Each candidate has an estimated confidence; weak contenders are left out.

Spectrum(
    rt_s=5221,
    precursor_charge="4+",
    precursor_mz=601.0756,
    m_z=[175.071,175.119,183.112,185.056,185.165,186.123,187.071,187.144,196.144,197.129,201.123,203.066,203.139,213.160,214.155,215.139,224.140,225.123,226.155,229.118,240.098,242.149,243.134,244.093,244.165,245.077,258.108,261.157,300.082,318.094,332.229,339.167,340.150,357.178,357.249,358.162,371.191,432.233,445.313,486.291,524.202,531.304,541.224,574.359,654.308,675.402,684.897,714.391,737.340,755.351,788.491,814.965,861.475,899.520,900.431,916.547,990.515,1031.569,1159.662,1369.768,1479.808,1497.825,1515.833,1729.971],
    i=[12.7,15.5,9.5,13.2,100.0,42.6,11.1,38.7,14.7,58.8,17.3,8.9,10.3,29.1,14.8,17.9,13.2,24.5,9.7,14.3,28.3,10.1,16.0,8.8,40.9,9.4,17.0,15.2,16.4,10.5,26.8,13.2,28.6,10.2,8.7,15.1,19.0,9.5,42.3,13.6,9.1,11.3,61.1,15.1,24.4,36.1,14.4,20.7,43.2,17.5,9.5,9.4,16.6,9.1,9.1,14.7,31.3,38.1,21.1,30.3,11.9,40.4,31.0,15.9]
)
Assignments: y3 332.229, y4 445.313, y5 574.359, y6 675.402, y7 788.491, y8 916.547, y9 1031.569, y10 1159.662, y13 1515.833, y14²⁺ 814.965, y15 1729.971, b2 242.149, b3 357.178, y8-NH3 899.520, y12-NH3 1369.768, y12-H2O²⁺ 684.897, y13-H2O 1497.825, b2-H2O 224.140, b2-NH3 225.123, b3-H2O 339.167, b3-NH3 340.150, b5-H2O 541.224, b6-H2O 654.308, b7-H2O 755.351, a2 214.155, int. DS-CO 175.071, int. DS-H2O 185.056, int. GK 186.123, int. LT-CO 187.144, int. LT-H2O 197.129, int. LD-CO 201.123, int. DS 203.066, int. LT 215.139, int. LD 229.118, int. EQ-H2O 240.098, int. IE 243.134, int. DQ 244.093, int. EQ 258.108, int. DSD-H2O 300.082, int. DSD 318.094, int. IEQ 371.191
Best candidate: QLDSDLTIEQVKDQLTEIGKK
ID confidence: 0.99
PTMs: none
Precursor error: -0.6 ppm
Intensity explained: 66%
Bond coverage: 13 of 20
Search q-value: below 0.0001
Neutral mass: 2400.273 Da
Probable second peptide in the scan: VIEFIDELPK, 2+, precursor 601.84. Ions: b2 213.160, y2 244.165, y3 357.249, y4 486.291, y7 861.475, y8 990.515

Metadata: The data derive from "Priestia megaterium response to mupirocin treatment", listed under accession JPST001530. The sample under study is from Priestia megaterium NBRC 15308 = ATCC 14581. Sample details: strain: NBRC 15308 (ATCC 14581). Proteins were cut into peptides with trypsin. Data acquired on Q Exactive.